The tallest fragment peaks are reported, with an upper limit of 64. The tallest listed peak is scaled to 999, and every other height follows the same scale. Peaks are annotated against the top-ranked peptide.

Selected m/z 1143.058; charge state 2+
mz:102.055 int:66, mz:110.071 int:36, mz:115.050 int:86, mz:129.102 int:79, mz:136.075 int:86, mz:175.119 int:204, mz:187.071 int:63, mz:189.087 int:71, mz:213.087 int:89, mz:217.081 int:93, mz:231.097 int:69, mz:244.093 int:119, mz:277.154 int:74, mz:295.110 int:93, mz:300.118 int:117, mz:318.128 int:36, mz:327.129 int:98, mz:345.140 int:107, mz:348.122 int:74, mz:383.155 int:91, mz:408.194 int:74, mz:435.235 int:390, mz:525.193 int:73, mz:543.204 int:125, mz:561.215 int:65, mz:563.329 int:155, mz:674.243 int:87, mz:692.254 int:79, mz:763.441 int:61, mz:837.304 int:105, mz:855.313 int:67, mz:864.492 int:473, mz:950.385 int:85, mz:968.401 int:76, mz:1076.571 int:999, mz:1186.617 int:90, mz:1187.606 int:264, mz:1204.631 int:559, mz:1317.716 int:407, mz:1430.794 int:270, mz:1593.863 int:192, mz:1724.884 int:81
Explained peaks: y1+ +R 175.12 | y3+ +PY 435.24 | y4+ +K 563.33 | y6+ +SI 763.44 | y7+ +T 864.49 | y9+ +PD 1076.57 | y10+ +Q 1204.63 | y11+ +I 1317.72 | y12+ +L 1430.79 | y13+ +Y 1593.86 | b2+ +GG 115.05 | b3+ +E 244.09 | b4+ +T 345.14 | b6+ +SE 561.22 | b7+ +M 692.25 | b8+ +Y 855.31 | b9+ +L 968.40 | y10-H2O+ 1186.62 | y10-NH3+ 1187.61 | b4-H2O+ 327.13 | b6-H2O+ 543.20 | b7-H2O+ 674.24 | b8-H2O+ 837.30 | b9-H2O+ 950.39 | internal GE 187.07 | internal TS 189.09 | internal PD 213.09 | internal SE 217.08 | internal ET 231.10 | internal YL 277.15 | internal MY 295.11 | internal ETS-H2O 300.12 | internal ETS 318.13 | internal SEM 348.12 | internal MYL 408.19 | imm(E) 102.06 | imm(Y) 136.08
Interpretation: GGETSEMYLIQPDTSIKPYR
Estimated confidence: 0.99
Modified residues: none
Calculated monoisotopic mass: 2284.1045 Da
Matched intensity: 94%
Backbone bonds with an ion: 14 of 19
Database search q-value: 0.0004
Species: Mus musculus
Measured neutral mass: 2284.101 Da
Order taken from the database: S5-E6, P12-D13, S15-I16, P18-Y19

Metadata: Organism(s): Mus musculus. Recorded for this sample: strain: CD1; material: plasma; extract: heparin-bound fraction; health: normal pancreas. Enzymatic digestion was performed using trypsin. The measurements were made on Q Exactive.